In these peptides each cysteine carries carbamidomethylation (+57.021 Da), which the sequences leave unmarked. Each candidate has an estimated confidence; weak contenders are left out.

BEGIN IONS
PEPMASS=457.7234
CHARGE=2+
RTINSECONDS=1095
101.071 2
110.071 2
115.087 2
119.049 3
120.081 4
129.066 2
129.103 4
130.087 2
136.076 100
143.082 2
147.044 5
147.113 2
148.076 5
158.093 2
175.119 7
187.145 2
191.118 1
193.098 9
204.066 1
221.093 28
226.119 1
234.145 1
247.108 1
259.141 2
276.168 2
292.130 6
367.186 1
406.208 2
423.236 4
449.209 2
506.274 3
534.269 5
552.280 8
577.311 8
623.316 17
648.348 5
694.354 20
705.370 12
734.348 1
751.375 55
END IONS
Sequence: YGAAT(fo)FTR
Confidence in the match: high
Intensity explained: 83% | Bond coverage: 7 of 7 | Neutral mass: 913.432 Da
Interpreted peaks:
* 101.071 = int(GA-28)
* 115.087 = int(AA-28)
* 120.081 = immonium F
* 129.066 = int(GA)
* 136.076 = immonium Y
* 143.082 = int(AA)
* 158.093 = y(1)-17
* 175.119 = y(1)
* 193.098 = a(2)
* 221.093 = b(2)
* 259.141 = y(2)-17
* 276.168 = y(2)
* 292.130 = b(3)
* 367.186 = y(7)-18^2+
* 406.208 = y(3)-17
* 423.236 = y(3)
* 449.209 = p-17^2+
* 534.269 = y(4)-18
* 552.280 = y(4)
* 623.316 = y(5)
* 694.354 = y(6)
* 734.348 = y(7)-17
* 751.375 = y(7)

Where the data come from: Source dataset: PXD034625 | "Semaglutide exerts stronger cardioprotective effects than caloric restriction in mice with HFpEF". The sample was obtained from Mus musculus. Sample conditions: material: blood plasma. The sample was digested using trypsin. Note that fragmentation was by HCD.